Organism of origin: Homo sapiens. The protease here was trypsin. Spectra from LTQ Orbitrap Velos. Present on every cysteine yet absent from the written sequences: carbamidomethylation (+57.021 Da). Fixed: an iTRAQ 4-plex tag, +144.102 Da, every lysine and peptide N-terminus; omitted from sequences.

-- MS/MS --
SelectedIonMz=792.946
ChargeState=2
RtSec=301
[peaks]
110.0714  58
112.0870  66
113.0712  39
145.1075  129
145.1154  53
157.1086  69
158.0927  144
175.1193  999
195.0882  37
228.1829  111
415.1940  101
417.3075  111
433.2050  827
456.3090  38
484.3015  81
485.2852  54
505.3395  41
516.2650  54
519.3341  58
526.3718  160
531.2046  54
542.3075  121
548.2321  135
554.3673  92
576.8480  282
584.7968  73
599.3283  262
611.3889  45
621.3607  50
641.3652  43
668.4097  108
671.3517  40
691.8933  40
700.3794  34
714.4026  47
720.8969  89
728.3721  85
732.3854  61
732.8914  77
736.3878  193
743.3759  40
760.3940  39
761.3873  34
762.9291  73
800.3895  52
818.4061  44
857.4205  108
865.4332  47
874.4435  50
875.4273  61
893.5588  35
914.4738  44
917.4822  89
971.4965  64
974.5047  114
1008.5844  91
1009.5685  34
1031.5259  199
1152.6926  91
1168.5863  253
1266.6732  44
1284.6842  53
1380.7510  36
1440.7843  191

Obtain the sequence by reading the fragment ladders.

Neutral mass 1583.877 Da (precursor m/z 792.946, 2+).

y series read C-terminus first; origin at water plus a proton (19.018):
y1 175.1193: +156.1015 = R
y3 433.2050: +258.0857 = tentatively E + E
y4 548.2321: +115.0271 = D
y6 917.4822: +369.2501 = a mass that would fit K(+144.10) + P
y7 974.5047: +57.0225 = G
y8 1031.5259: +57.0212 = G
y9 1168.5863: +137.0604 = H
Gap between the last y ion and the whole peptide (MH+): 416.30 = K(+144.10) with the terminal +144.10

The b ladder begins at 1.007 (a proton) and is read from the N-terminus:
b1 417.3075: +416.3002 = K(+144.10) with the terminal +144.10
b2 554.3673: +137.0598 = H
b3 611.3889: +57.0216 = G
b4 668.4097: +57.0208 = G
b(n) 1152.6926: +484.2829 = a gap, not read here
Interval from the last b ion to the full peptide (MH+ less H2O): 414.18 = a gap, not read here

Partial sequence: KHGG[gap 369.2501]D[gap 258.0857]R.

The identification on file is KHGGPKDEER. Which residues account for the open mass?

PK(+144.10) weighs 369.250, for the gap of 369.2501.
EE weighs 258.085, for the gap of 258.0857.
Total: 1583.875 Da calculated, 1583.877 Da from the precursor.

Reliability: 99%
Annotated peaks: [(175.1193, "y1"), (433.2050, "y3"), (576.8480, "b7++"), (1168.5863, "y9"), (1031.5259, "y8"), (526.3718, "a2"), (158.0927, "y1-NH3"), (548.2321, "y4"), (145.1075, "whole tag"), (542.3075, "int(GPKD)"), (974.5047, "y7"), (417.3075, "b1"), (668.4097, "b4"), (415.1940, "y3-H2O"), (554.3673, "b2"), (1152.6926, "b7"), (917.4822, "y6"), (484.3015, "int(GGPK)"), (584.7968, "y9++"), (157.1086, "y1-H2O"), (112.0870, "R-NH3 immonium"), (110.0714, "H immonium"), (519.3341, "b6++"), (516.2650, "y8++"), (485.2852, "int(PKD)"), (531.2046, "y4-NH3"), (611.3889, "b3"), (641.3652, "b8++"), (743.3759, "int(PKDEE)"), (195.0882, "int(HG)")]